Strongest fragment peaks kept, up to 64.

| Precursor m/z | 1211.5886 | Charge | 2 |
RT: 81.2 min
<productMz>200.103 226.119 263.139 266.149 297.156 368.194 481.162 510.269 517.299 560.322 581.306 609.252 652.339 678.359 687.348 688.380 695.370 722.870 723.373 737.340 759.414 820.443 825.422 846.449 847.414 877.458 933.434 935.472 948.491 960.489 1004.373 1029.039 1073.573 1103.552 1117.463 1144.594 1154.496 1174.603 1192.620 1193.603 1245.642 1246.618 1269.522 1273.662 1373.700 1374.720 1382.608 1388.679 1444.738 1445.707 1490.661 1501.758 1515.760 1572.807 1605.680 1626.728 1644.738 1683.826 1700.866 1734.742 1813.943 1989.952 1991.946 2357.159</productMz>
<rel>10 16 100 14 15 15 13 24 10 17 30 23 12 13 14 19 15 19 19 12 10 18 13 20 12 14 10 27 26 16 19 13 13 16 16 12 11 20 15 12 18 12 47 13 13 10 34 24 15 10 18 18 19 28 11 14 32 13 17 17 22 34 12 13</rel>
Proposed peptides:
1. TC[Trioxidation]IDKIQALDEALNSAGAWVQK - likely
Assignments:
- 560.322: y(4)
- 688.380: y(6)
- 759.414: y(7)
- 846.449: y(8)
- 960.489: y(9)
- 1073.573: y(10)
- 1273.662: y(12)
- 1388.679: y(13)
- 1501.758: y(14)
- 1572.807: y(15)
- 1700.866: y(16)
- 1813.943: y(17)
- 1029.039: y(19)^2+
- 481.162: b(4)
- 609.252: b(5)
- 1683.826: y(16)-17
- 200.103: int AGA

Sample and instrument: The sample was sourced from Segatella baroniae B14. Recorded for this sample: strain: B14; material: cells; medium: M2-B. Protease for the digest: trypsin. Setup: Q Exactive HF, HCD.